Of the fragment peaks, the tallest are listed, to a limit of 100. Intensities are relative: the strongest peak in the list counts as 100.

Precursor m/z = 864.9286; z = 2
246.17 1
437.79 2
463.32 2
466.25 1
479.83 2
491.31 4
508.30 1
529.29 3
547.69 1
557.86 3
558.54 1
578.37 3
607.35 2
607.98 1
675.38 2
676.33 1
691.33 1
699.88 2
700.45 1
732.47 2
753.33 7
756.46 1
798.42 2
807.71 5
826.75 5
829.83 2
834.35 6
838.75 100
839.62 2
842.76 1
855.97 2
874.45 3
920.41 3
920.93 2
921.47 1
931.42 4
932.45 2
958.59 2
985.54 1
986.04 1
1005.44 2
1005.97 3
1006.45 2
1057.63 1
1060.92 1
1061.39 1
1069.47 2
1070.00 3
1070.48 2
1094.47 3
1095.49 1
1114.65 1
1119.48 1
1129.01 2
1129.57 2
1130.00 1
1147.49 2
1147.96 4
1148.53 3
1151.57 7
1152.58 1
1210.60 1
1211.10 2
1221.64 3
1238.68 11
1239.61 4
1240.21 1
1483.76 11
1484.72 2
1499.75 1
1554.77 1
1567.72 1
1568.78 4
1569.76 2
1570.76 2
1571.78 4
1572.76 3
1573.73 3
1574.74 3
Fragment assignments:
mz,ion
508.30,y_4
1151.57,y_11
1238.68,y_12
578.37,b_2
920.41,b_6
1221.64,b_9
1483.76,b_11
463.32,a_1
1152.58,y_11 isotope
1239.61,y_12 isotope
1484.72,b_11 isotope
Suggested sequence: (tmtpro)-WSPSASTAEFDAR (90%)
Molecular formula: C70[13C]7H114N18[15N]2O25
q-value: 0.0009
Protein's organism: Streptomyces formicae

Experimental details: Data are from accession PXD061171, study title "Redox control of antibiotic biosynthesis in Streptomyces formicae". The sample material stems from Streptomyces formicae. Experimental condition: material: whole-cell biomass; medium: SFM agar; time: 5 days growth. Protease for the digest: trypsin. Fragmentation: CID; instrument: Orbitrap Eclipse. Expect fragment mass errors of up to 0.5 m/z.